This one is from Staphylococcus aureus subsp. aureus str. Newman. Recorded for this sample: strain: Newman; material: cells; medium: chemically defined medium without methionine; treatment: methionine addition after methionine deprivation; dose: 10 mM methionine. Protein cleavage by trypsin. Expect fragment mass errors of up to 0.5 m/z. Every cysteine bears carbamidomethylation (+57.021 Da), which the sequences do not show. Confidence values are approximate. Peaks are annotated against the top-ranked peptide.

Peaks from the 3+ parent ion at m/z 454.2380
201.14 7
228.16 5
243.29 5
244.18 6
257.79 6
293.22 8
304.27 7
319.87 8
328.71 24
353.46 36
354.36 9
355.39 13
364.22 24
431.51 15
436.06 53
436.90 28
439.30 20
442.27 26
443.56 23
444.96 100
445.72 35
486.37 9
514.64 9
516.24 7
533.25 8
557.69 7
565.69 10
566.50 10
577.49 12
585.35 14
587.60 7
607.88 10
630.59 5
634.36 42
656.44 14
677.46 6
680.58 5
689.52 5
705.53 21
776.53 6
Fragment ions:
577.49,y5+
634.36,y6+ +G
705.53,y7+ +A
353.46,y7++
776.53,y8+ +A
257.79,b4++
585.35,b5+ +A
293.22,b5++
656.44,b6+ +A
328.71,b6++
364.22,b7++ +A
442.27,b9++ +GV
607.88,b12++ +EAM
319.87,b6-H2O++
355.39,b7-H2O++
486.37,a4+
Plausible peptides:
#1 RQTQAAAGVEAMK | near certain
Chemical formula: C55H97N19O19S
Theoretical neutral mass: 1359.6929 Da
Error: -0.5 ppm
Intensity explained: 41%
Bonds covered: 7 of 12
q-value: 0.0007